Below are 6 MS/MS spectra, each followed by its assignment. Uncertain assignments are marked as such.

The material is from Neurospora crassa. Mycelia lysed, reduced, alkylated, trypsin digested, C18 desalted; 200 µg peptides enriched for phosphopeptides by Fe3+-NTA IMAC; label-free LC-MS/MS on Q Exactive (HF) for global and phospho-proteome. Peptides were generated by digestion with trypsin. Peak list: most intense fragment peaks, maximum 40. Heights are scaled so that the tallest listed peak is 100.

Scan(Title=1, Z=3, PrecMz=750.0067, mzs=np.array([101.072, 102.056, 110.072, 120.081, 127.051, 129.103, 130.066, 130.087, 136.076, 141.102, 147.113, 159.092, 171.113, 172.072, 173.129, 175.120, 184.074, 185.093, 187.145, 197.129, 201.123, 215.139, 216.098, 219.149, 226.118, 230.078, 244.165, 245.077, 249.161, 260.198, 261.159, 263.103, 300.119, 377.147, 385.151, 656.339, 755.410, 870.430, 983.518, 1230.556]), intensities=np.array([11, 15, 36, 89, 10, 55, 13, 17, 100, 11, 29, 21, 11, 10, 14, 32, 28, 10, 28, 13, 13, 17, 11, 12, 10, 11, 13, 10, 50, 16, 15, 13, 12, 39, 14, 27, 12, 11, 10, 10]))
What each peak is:
* 147.11 = y1
* 261.16 = y2
* 1230.56 = y10
* 172.07 = b2
* 129.10 = y1-H2O
* 130.09 = y1-NH3
* 102.06 = immonium E
* 120.08 = immonium F
* 136.08 = immonium Y
Leading candidate: GNNEEDFLVFVDSKDDYNK (prob. 0.60)
Measured neutral mass: 2246.998 Da

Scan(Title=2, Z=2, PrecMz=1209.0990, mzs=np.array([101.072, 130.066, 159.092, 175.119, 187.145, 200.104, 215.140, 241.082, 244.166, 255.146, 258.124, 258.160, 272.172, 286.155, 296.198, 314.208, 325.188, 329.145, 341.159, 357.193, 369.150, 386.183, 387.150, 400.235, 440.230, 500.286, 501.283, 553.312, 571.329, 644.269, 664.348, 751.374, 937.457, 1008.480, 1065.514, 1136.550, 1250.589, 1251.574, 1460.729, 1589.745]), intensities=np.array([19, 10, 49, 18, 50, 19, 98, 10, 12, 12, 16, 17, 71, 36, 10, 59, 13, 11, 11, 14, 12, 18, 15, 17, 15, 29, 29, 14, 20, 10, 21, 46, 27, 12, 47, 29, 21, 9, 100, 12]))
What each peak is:
* 175.12 = y1
* 272.17 = y2
* 400.24 = y3
* 501.28 = y4
* 664.35 = y5
* 751.37 = y6
* 937.46 = y7
* 1008.48 = y8
* 1065.51 = y9
* 1136.55 = y10
* 1250.59 = y11
* 1460.73 = y13
* 1589.75 = y14
* 215.14 = b2
* 314.21 = b3
* 500.29 = b4
* 571.33 = b5
* 255.15 = y2-NH3
* 296.20 = b3-H2O
* 553.31 = b5-H2O
* 187.15 = a2
* 200.10 = int. AQ
* 258.12 = int. WA
* 258.16 = int. VW-CO
* 286.16 = int. VW
* 325.19 = int. PLN
* 329.15 = int. AQE
* 357.19 = int. VWA
* 386.18 = int. WAQ
* 387.15 = int. QEE
* 101.07 = immonium Q
* 159.09 = immonium W
Leading candidate: TIVWAQEEPLNAGAWSYTQPR (prob. 0.99)
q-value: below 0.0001 | Measured neutral mass: 2416.183 Da

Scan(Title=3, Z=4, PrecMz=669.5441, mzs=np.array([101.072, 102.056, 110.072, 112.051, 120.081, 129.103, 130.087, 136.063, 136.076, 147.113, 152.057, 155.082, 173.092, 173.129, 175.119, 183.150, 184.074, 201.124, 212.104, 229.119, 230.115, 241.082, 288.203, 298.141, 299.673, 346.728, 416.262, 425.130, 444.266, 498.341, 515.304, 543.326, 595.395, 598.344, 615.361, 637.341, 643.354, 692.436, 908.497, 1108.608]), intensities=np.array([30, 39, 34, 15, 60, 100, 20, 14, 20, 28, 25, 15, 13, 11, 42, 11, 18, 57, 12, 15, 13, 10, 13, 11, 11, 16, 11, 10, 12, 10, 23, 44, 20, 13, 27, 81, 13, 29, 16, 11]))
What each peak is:
* 147.11 = y1
* 543.33 = y5
* 444.27 = b4
* 515.30 = b5
* 129.10 = y1-H2O
* 130.09 = y1-NH3
* 598.34 = b6-H3PO4
* 299.67 = b6-H3PO4^2+
* 101.07 = immonium Q
* 102.06 = immonium E
Leading candidate: KLMAAT(ph)QEESDEEM(ox)EDAKPNGKK (prob. 0.40); alternatively KLMAATQEES(ph)DEEM(ox)EDAKPNGKK (prob. 0.15)
Same sequence; the site is what is uncertain.
Measured neutral mass: 2674.147 Da

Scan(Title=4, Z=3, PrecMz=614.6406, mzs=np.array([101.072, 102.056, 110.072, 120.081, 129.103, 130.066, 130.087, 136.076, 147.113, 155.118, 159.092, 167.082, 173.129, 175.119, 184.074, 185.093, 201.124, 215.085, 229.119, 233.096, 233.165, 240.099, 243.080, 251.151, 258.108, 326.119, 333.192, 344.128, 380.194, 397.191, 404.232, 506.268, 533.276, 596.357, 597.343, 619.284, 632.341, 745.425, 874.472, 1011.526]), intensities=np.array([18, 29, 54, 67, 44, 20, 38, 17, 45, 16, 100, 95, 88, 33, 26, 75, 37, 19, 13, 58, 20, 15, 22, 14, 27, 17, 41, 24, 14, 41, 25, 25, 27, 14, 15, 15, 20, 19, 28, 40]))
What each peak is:
* 147.11 = y1
* 333.19 = y2
* 404.23 = y3
* 533.28 = y4
* 632.34 = y5
* 745.43 = y6
* 874.47 = y7
* 1011.53 = y8
* 506.27 = y8^2+
* 129.10 = y1-H2O
* 130.09 = y1-NH3
* 243.08 = b2-H2O
* 344.13 = b3-H2O
* 102.06 = a1
* 233.10 = a2
* 173.13 = int. TV-CO
* 201.12 = int. TV
* 229.12 = int. VE
* 240.10 = int. EQ-H2O
* 251.15 = int. IH
* 258.11 = int. EQ
* 380.19 = int. IHE
* 101.07 = immonium Q
* 110.07 = immonium H
* 159.09 = immonium W
Leading candidate: EMTVEQIHELVEAWK (prob. 0.99)
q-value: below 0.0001 | Measured neutral mass: 1840.900 Da

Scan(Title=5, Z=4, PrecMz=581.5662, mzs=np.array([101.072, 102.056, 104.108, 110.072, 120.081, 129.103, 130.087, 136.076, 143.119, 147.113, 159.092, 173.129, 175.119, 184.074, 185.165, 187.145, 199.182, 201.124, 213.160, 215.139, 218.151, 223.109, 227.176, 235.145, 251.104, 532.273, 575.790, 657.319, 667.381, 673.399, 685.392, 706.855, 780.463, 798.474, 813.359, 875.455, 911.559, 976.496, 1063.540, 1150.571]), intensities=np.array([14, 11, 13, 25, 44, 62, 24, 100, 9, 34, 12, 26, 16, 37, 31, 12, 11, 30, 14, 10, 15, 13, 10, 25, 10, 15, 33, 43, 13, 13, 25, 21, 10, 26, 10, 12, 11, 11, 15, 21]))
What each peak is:
* 147.11 = y1
* 218.15 = y2
* 673.40 = y6
* 875.46 = y8
* 1063.54 = y10
* 532.27 = y10^2+
* 1150.57 = y11
* 575.79 = y11^2+
* 657.32 = y12^2+
* 706.86 = y13^2+
* 685.39 = b7
* 798.47 = b8
* 911.56 = b9
* 129.10 = y1-H2O
* 130.09 = y1-NH3
* 201.12 = y2-NH3
* 667.38 = b7-H2O
* 780.46 = b8-H2O
* 185.17 = int. LV-CO
* 199.18 = int. LL-CO
* 213.16 = int. LV
* 223.11 = int. YS-CO
* 227.18 = int. LL
* 251.10 = int. YS
* 102.06 = immonium E
* 136.08 = immonium Y
Leading candidate: AKDLGSLLLVYSSTSDREGLAK (prob. 0.99)
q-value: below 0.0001 | Measured neutral mass: 2322.236 Da

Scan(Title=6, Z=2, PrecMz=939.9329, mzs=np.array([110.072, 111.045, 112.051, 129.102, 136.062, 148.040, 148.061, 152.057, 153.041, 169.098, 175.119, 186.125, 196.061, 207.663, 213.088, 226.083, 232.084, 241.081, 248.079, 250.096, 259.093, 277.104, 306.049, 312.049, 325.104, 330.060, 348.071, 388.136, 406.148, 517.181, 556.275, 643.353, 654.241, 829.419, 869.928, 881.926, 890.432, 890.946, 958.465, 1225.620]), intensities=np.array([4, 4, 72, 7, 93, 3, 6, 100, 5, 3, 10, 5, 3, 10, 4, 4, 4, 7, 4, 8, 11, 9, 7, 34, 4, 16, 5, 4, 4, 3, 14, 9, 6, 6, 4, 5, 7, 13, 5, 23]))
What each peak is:
* 175.12 = y1
* 643.35 = y5
* 829.42 = y7
* 958.47 = y8
* 1225.62 = y11
* 186.13 = b2
* 169.10 = b2-NH3
* 556.28 = b6-H3PO4
* 890.95 = prec-H3PO4^2+
Leading candidate: KGSVS(ph)DPAVEGEPENKR (prob. 0.55); alternatively KGS(ph)VSDPAVEGEPENKR (prob. 0.30)
Same sequence; the site is what is uncertain.
Measured neutral mass: 1877.851 Da